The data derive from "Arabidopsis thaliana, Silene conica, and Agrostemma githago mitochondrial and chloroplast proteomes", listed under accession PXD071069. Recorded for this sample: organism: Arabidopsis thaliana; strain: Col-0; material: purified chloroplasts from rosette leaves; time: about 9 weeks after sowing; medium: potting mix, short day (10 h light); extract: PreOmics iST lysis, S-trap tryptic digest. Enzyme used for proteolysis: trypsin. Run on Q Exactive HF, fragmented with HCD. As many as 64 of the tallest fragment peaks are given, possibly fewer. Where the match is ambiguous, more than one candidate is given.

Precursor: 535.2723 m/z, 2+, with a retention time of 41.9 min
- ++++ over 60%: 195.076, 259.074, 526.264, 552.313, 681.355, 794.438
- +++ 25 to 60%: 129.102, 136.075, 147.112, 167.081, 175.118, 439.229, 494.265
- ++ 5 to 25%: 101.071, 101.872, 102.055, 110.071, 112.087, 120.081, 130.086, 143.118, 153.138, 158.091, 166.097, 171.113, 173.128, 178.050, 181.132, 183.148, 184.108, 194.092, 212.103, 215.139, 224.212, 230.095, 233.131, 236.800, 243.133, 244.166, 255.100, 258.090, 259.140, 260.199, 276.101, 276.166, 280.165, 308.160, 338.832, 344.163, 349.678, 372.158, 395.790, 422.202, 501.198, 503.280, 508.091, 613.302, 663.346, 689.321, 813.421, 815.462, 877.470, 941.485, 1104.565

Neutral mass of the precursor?
A neutral mass of 1068.530 Da follows from (m/z − 1.00728) × 2.

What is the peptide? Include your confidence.
QM(+15.99)IEIYTR (very strong)

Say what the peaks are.
y1 (175.118) | y2 (276.166) | y3 (439.229) | y4 (552.313) | y5 (681.355) | y6 (794.438) | b2 (276.101) | y1-NH3 (158.091) | y2-NH3 (259.140) | y3-NH3 (422.202) | y5-H2O (663.346) | y7-CH4SO (877.470) | b2-CH4SO (212.103) | b2-H2O (258.090) | b2-NH3 (259.074) | b3-NH3 (372.158) | b4-NH3 (501.198) | b5-H2O (613.302) | a1 (101.071) | prec-H2O++ (526.264) | int(IE-CO) (215.139) | int(IE) (243.133) | Imm-E (102.055) | Imm-R-NH3 (112.087) | Imm-Y (136.075)

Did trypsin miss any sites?
No.